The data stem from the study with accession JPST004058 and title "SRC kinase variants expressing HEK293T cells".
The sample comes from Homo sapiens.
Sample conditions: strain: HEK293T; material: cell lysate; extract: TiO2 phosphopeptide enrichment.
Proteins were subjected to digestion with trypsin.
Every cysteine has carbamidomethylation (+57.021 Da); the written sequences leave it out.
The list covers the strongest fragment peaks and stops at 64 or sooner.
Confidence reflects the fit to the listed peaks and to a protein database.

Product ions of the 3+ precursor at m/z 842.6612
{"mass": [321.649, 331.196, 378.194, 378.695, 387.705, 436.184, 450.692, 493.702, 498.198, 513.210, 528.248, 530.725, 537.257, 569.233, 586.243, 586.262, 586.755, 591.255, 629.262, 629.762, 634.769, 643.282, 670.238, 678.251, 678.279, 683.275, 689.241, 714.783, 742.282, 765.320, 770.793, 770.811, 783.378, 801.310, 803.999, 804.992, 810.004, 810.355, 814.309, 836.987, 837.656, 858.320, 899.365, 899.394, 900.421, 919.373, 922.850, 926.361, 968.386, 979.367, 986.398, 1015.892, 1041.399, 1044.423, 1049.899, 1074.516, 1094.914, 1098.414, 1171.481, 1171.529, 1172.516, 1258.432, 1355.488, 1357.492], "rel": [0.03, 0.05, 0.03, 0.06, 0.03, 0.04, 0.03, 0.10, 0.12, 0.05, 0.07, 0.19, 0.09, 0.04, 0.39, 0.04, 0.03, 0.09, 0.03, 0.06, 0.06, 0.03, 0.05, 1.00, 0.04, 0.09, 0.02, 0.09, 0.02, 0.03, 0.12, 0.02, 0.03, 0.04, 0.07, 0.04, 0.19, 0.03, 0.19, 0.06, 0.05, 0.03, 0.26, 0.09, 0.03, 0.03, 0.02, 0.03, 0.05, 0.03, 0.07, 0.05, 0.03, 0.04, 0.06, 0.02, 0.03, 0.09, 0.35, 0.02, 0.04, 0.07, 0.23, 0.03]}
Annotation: 331.196: y3, 493.702: b9²⁺, 498.198: y4, 513.210: b10-H2O²⁺, 537.257: b11-H3PO4²⁺, 569.233: y5, 586.243: b11²⁺, 591.255: b6-H3PO4, 629.262: y12-H3PO4²⁺, 634.769: b12²⁺, 678.251: y12²⁺, 683.275: y6, 714.783: b13²⁺, 742.282: y13²⁺, 765.320: y15-H3PO4²⁺, 770.793: y14²⁺, 810.004: precursor-H3PO4³⁺, 814.309: y15²⁺, 836.987: precursor-NH3³⁺, 858.320: b16²⁺, 899.365: b8, 919.373: y17²⁺, 926.361: y8, 968.386: b9-H2O, 979.367: b18²⁺, 986.398: b9, 1041.399: y9, 1094.914: y20²⁺, 1098.414: y10, 1171.481: b11, 1258.432: y11, 1355.488: y12
Proposed peptide: HEAPSS(+79.97)PISGQPCGDDQNAS(+79.97)PSK (medium, 75%) / HEAPS(+79.97)SPISGQPCGDDQNAS(+79.97)PSK (very low, 20%)
Localization is not certain.
From protein: Nuclear receptor corepressor 1 (NCOR1, O75376)
Position in protein: 153-175
Species: Homo sapiens